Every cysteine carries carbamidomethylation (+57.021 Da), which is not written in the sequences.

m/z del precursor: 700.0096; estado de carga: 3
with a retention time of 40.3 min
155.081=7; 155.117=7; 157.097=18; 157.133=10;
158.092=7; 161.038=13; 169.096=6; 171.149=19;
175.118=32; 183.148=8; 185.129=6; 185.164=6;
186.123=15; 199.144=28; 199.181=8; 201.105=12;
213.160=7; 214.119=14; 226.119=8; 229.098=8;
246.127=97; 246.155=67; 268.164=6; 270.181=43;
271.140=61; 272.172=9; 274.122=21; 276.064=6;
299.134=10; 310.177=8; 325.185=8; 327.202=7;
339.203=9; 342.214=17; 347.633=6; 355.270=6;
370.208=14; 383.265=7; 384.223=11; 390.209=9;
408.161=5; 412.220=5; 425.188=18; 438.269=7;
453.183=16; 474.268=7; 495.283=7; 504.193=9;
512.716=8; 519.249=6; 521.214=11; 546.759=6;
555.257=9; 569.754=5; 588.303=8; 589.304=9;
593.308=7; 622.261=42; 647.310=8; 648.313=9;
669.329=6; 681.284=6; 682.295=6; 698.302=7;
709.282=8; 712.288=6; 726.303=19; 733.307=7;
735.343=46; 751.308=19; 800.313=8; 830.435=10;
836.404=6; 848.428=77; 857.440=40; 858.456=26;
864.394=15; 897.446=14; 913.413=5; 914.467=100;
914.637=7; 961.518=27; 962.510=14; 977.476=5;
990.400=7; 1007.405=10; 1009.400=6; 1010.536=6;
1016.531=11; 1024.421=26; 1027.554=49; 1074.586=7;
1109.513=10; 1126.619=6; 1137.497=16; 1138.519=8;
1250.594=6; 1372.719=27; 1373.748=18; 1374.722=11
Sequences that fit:
1. CISNNHPSNIILLTCDAR [0.99]
Modifications: only the fixed ones | Elemental formula: C86H144N28O29S2 | Mass error: -1.2 ppm | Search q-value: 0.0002 | Measured neutral mass: 2097.007 Da | Specificity: one end was not made by the enzyme
Fragment matches: 175.118 [y1], 246.155 [y2], 521.214 [y4], 622.261 [y5], 735.343 [y6], 848.428 [y7], 961.518 [y8], 1074.586 [y9], 1372.719 [y12], 274.122 [b2], 726.303 [b6], 1024.421 [b9], 512.716 [b9++], 1250.594 [b11], 158.092 [y1-NH3], 1007.405 [b9-NH3], 246.127 [a2], 698.302 [a6], 299.134 [int PSN], 412.220 [int PSNI], 453.183 [int SNNH]

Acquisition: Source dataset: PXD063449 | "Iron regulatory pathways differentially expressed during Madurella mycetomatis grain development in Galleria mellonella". The sample is from Madurella mycetomatis. Peptides were produced with trypsin as the protease. For these measurements the instrument was Q Exactive and fragmentation was done by HCD.